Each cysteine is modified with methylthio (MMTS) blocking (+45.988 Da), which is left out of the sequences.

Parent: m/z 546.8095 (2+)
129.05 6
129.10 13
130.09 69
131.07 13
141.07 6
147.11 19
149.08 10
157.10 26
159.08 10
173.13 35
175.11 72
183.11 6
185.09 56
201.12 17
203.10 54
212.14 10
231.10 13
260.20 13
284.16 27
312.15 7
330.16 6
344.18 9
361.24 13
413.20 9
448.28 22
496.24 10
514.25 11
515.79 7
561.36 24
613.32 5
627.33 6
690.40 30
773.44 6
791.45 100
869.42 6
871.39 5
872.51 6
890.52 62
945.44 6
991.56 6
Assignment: TTVTELSTIK, 99%
Calculated mass: 1091.6074 Da
Precursor error: -2.7 ppm
Bond coverage: 9 of 9
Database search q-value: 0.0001
Precursor neutral mass: 1091.604 Da
Order not shown by the fragments: none
Peak labels: y7 at 791.45 | a2 at 175.11 | y1-NH3 at 130.09 | y8 at 890.52 | b2-H2O at 185.09 | b2 at 203.10 | internal TV-CO at 173.13 | y6 at 690.40 | b3-H2O at 284.16 | y5 at 561.36 | y4 at 448.28 | y1 at 147.11 | internal TV at 201.12 | y1-H2O at 129.10 | y2 at 260.20 | y3 at 361.24 | internal TE at 231.10 | b5-H2O at 514.25 | internal TEL at 344.18 | internal VTE-H2O at 312.15 | y7-H2O at 773.44 | y8-H2O at 872.51 | y9 at 991.56 | internal TV-H2O at 183.11 | internal VTE at 330.16 | b6-H2O at 627.33

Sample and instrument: The sample is from Marchantia polymorpha. Enzyme: trypsin. The spectra come from Orbitrap Exploris 480, and fragmentation was by HCD.